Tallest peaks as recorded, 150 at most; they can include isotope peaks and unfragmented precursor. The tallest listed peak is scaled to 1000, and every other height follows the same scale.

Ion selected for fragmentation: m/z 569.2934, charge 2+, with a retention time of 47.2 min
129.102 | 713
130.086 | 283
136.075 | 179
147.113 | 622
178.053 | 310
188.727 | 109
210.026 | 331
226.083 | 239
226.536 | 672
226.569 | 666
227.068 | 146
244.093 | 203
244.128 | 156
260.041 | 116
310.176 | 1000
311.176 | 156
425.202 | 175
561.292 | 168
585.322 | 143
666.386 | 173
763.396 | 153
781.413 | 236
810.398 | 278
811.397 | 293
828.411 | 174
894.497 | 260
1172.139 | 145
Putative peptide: ENLDKLDYK (near certain)
Chemical formula: C50H80N12O18; Mass error: +0.8 ppm; Bonds covered: 6 of 8; From protein: Uncharacterized protein (CBS1_07155, A0AAE5XCQ6); Residues: 251-259; Neutral mass: 1136.572 Da; Termini: one end was not made by the enzyme; Order taken from the database: E1-N2, K5-L6
Annotated peaks: 310.176 (y_2) | 129.102 (y_1-H2O) | 147.113 (y_1) | 130.086 (y_1-NH3) | 810.398 (b_7-H2O) | 894.497 (y_7) | 226.083 (b_2-H2O) | 781.413 (y_6) | 244.093 (b_2) | 136.075 (imm. Y) | 425.202 (y_3) | 828.411 (b_7) | 666.386 (y_5) | 311.176 (y_2 13C) | 244.128 (int(DK)) | 763.396 (y_6-H2O)

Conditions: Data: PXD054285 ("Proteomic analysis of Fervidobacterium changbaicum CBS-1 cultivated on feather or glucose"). Organism(s): Fervidobacterium changbaicum. Sample details: strain: CBS-1; genome: CP026721. The digest was prepared with trypsin. Measurements were performed with Orbitrap Exploris 480 as the instrument.